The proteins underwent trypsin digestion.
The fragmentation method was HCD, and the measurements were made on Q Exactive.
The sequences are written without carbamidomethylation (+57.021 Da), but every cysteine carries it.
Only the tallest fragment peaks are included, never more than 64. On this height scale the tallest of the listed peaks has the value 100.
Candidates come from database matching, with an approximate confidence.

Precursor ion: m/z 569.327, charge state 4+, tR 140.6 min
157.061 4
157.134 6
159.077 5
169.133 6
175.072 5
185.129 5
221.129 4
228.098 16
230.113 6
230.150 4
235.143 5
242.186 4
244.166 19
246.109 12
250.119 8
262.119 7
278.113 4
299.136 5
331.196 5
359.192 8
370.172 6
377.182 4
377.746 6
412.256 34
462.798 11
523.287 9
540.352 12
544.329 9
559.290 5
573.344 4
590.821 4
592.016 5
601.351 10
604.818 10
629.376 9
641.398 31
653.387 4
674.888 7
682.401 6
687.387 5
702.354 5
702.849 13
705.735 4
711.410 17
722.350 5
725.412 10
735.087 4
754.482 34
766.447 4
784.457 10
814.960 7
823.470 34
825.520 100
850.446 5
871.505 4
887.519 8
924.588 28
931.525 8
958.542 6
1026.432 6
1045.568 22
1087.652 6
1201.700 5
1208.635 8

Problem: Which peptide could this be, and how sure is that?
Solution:
1. AASSAIKPVTFNYVALTKPAPK (0.99)

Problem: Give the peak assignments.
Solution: y2 +PK 244.166; y4 +PA 412.256; y5 +K 540.352; y6 +T 641.398; y7 +L 754.482; y7++ 377.746; y8 +A 825.520; y9 +V 924.588; y9++ 462.798; y10 +Y 1087.652; y10++ 544.329; y11 +N 1201.700; y11++ 601.351; y12++ +F 674.888; y13++ +T 725.412; y15++ +PV 823.470; y16++ +K 887.519; y16+++ 592.016; y18+++ +AI 653.387; y19+++ +S 682.401; y20+++ +S 711.410; y21+++ +A 735.087; b3 +AAS 230.113; y15-NH3++ 814.960; b4-H2O 299.136; b5-H2O 370.172; internal-SS-H2O 157.061; internal-AI-CO 157.134; internal-AS 159.077; internal-SS 175.072; internal-AI 185.129; internal-ASS-H2O 228.098; internal-TK 230.150; internal-IK 242.186; internal-ASS 246.109; internal-NY-CO 250.119; internal-FN 262.119; internal-NY 278.113; internal-SSAI 359.192; internal-NYV 377.182; internal-PVTFN 559.290; internal-PVTFNY 722.350

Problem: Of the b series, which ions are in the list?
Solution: b3.

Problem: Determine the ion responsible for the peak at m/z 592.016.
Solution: m/z 592.016 is assigned as y16+++, that is, the last 16 residues (KPVTFNYVALTKPAPK), charge 3+.

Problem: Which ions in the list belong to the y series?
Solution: y2, y4, y5, y6, y7, y8, y9, y10, y11, y12, y13, y15, y16, y18, y19, y20 and y21.

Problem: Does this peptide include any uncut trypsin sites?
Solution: Missed cleavages: none.